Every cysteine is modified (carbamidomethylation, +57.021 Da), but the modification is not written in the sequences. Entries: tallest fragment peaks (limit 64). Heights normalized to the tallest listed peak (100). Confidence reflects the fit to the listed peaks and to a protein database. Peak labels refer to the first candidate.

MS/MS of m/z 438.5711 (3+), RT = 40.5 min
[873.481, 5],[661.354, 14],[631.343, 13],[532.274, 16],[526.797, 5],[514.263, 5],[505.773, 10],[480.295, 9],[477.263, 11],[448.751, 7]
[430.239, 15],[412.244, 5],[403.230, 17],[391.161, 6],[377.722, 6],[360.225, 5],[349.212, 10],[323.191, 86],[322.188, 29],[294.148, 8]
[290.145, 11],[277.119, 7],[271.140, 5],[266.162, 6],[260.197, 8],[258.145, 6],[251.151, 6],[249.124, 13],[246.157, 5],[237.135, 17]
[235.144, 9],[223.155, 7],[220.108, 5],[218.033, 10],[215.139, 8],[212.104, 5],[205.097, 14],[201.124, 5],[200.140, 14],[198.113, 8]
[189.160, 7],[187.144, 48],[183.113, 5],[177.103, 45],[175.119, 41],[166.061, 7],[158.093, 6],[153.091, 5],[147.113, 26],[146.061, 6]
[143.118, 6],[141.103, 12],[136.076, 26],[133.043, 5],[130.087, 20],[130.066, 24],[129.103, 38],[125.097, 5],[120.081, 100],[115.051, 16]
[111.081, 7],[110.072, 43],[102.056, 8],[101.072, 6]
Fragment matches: [(175.119, "y1 +R"), (290.145, "y2 +D"), (403.230, "y3 +L"), (532.274, "y4 +E"), (631.343, "y5 +V"), (873.481, "y6 +K[GG]"), (505.773, "y7^2 +H"), (205.097, "b2 +GF"), (158.093, "y1-17"), (514.263, "y4-18"), (177.103, "a2"), (102.056, "immonium E"), (110.072, "immonium H"), (120.081, "immonium F")]
Proposed peptide: GFVHK[GG]VELDR
Reliability: 99%
Lower-ranked matches: none in contention
Elemental formula: C58H92N18O17
Precursor error: +2.0 ppm
Share of listed intensity explained: 35%
Backbone bonds with an ion: 8 of 9
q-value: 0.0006
Species: Homo sapiens
Observed mass: 1312.691 Da

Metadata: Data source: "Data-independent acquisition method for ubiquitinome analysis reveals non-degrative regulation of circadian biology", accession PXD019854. Origin (species): Homo sapiens. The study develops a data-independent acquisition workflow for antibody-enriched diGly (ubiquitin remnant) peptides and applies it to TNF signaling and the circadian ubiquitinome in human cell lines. Experimental condition: strain: U2OS; material: cells; treatment: MG132 (proteasome inhibitor); dose: 10 µM; time: 4 h; medium: DMEM with 10% fetal bovine serum; extract: diGly (K-ε-GG) antibody enrichment; fraction: pool P1. The sample was digested using trypsin. Mass spectrometer: Q Exactive. Fragmentation method: HCD.